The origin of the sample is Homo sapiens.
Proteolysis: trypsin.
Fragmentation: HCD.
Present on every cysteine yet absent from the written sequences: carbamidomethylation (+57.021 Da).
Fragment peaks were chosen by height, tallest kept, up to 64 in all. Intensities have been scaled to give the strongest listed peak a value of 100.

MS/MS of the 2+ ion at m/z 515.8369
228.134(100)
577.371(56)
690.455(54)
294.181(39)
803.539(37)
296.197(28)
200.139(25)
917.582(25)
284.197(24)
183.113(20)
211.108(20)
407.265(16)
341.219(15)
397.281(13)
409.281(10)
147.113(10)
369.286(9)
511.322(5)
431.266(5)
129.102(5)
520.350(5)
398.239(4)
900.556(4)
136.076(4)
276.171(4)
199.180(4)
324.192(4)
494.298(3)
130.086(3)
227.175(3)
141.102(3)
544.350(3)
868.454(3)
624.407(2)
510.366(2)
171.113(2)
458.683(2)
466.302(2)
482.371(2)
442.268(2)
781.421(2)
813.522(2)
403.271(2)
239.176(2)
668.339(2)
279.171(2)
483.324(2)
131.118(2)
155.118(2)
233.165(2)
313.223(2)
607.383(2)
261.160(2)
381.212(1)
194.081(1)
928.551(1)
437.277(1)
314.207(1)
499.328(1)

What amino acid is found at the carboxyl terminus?
Lysine, written K.

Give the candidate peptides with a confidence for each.
LNILGLIFK
Confidence: 0.99
Lower-ranked matches: none in contention

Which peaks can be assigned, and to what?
{"y_1-H2O": 129.102, "y_1-NH3": 130.086, "y_1": 147.113, "internal LG": 171.113, "internal IL-CO": 199.180, "a_2": 200.139, "b_2-NH3": 211.108, "internal IL": 227.175, "b_2": 228.134, "internal IF-CO": 233.165, "internal IF": 261.160, "y_2-H2O": 276.171, "internal ILG": 284.197, "y_2": 294.181, "a_3": 313.223, "b_3-NH3": 324.192, "b_3": 341.219, "internal ILGL": 397.281, "internal NILG": 398.239, "y_3": 407.265, "internal GLIF": 431.266, "b_4-NH3": 437.277, "a_5": 483.324, "b_5-NH3": 494.298, "b_5": 511.322, "y_4": 520.350, "y_5": 577.371, "b_6-NH3": 607.383, "b_6": 624.407, "y_6": 690.455, "y_7": 803.539, "y_8-NH3": 900.556, "y_8": 917.582}